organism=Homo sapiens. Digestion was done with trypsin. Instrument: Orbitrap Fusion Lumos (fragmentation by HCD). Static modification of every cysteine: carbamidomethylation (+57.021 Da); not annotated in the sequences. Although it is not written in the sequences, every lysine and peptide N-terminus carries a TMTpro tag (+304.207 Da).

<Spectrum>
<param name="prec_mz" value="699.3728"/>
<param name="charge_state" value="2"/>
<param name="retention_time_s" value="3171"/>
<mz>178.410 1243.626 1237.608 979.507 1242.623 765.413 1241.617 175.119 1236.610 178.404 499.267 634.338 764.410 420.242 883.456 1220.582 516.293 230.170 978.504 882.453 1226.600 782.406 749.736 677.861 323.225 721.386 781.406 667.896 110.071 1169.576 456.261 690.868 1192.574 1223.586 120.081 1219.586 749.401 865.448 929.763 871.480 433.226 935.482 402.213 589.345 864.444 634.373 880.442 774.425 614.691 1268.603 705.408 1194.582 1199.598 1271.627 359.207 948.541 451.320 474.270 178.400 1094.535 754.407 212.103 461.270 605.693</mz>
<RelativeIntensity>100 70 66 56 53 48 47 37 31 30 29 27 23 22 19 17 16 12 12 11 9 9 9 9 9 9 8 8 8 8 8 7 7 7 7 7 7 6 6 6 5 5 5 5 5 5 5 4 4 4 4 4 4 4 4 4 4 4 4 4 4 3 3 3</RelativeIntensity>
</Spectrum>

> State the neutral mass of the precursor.
Applying (m/z − 1.00728) × 2 yields 1396.731 Da.

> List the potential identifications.
DVDFTPPFR
P(correct): 99%

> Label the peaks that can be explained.
120.081 → immonium F
175.119 → y1
402.213 → y3-17
420.242 → b1
499.267 → y4-17
516.293 → y4
634.338 → b3
764.410 → y6
781.406 → b4
864.444 → b5-18
882.453 → b5
978.504 → y8
979.507 → b6

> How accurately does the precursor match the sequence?
theoretical_mz=699.3729; error=-0.1 ppm.

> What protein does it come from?
Lysine--tRNA ligase (KARS1, Q15046), residues 384 to 392.